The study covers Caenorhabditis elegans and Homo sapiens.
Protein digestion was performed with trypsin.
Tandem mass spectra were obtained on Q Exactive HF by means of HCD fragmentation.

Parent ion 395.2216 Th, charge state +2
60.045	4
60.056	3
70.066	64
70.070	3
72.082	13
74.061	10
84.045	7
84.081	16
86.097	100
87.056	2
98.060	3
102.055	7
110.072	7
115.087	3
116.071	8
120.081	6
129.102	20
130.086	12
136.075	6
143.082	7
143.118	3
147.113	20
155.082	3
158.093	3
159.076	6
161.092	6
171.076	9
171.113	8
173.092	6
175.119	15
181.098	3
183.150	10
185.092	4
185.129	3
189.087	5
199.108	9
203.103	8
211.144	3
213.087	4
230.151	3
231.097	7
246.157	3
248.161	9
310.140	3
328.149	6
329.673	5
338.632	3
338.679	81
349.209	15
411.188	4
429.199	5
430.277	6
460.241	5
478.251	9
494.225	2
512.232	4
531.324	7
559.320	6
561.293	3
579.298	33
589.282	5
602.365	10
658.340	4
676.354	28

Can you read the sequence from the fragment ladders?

The precursor ion at m/z 395.2216 carries charge 2+, so its neutral mass is 788.429 Da.

y ladder as read from the C-terminus, with water plus a proton (19.018) as the base:
y1 147.113: +128.095 = K
y2 248.161: +101.048 = T
y3 349.209: +101.048 = T
y4 478.251: +129.042 = E
y5 579.298: +101.047 = T
y6 676.354: +97.056 = P
From the last y ion up to MH+: 113.08 = L/I

We match the spectrum to LPTETTK, calculated mass 788.428 Da. The masses do not tell L from I, so that choice is not read from the ladders.

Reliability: 99%
Peak annotations:
L/I immonium: 86.097
y6++: 338.679
P immonium: 70.066
y5: 579.298
y6: 676.354
y1-H2O: 129.102
y1: 147.113
K-NH3 immonium: 84.081
y3: 349.209
y1-NH3: 130.086
T immonium: 74.061
a2: 183.150
y2: 248.161
int(PT): 199.108
y4: 478.251
int(TT): 203.103
int(PT-CO): 171.113
E-H2O immonium: 84.045
E immonium: 102.055
int(TE): 231.097
int(PTE): 328.149
y4-H2O: 460.241
y6-H2O++: 329.673
int(PTET): 429.199
y6-H2O: 658.340
int(TT-H2O): 185.092
int(TE-H2O): 213.087
b2: 211.144
y2-H2O: 230.151
int(PTE-H2O): 310.140
y5-H2O: 561.293
int(PT-H2O): 181.098